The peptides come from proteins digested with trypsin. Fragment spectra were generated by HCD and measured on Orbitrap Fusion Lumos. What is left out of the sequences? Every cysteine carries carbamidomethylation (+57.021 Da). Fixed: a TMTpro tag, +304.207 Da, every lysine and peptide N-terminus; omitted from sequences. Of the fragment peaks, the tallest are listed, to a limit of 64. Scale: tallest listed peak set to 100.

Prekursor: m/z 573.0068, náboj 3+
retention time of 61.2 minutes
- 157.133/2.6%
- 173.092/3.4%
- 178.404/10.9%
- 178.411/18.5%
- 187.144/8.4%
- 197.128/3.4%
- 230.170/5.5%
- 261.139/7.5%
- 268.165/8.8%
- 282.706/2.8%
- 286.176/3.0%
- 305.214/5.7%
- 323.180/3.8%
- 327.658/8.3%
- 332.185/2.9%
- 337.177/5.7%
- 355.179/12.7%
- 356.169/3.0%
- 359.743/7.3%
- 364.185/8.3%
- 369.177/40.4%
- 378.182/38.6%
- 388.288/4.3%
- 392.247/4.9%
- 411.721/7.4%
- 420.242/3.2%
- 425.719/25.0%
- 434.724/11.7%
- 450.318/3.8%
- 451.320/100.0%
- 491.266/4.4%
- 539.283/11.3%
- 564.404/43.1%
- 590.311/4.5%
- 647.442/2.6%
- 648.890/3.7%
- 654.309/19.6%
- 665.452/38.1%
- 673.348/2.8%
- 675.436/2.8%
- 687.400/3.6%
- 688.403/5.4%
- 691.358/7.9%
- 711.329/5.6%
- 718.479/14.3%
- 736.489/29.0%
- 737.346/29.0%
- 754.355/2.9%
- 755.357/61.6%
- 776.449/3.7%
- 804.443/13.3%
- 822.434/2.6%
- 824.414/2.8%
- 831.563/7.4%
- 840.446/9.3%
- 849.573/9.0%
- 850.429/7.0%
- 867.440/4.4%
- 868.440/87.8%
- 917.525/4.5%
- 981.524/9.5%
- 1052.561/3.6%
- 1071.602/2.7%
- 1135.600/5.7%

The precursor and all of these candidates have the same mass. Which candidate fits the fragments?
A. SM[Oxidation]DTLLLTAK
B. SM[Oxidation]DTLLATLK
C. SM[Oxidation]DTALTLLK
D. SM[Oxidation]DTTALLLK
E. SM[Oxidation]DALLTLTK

Candidate B. Number of matched b and y ions: 9 for A, 13 for B, 7 for C, 7 for D and 6 for E.

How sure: 99%
Peak labels: 173.092 is int AT, 268.165 is int LAT-H2O, 282.706 is y2++, 286.176 is int LAT, 305.214 is tag ion, 359.743 is y4-H2O++, 392.247 is b1, 451.320 is y1, 539.283 is b2, 564.404 is y2, 590.311 is b3-CH4SO, 647.442 is y3-H2O, 654.309 is b3, 665.452 is y3, 691.358 is b4-CH4SO, 718.479 is y4-H2O, 736.489 is y4, 737.346 is b4-H2O, 755.357 is b4, 804.443 is b5-CH4SO, 831.563 is y5-H2O, 840.446 is a5, 849.573 is y5, 850.429 is b5-H2O, 868.440 is b5, 917.525 is b6-CH4SO, 981.524 is b6, 1052.561 is b7, 1135.600 is b8-H2O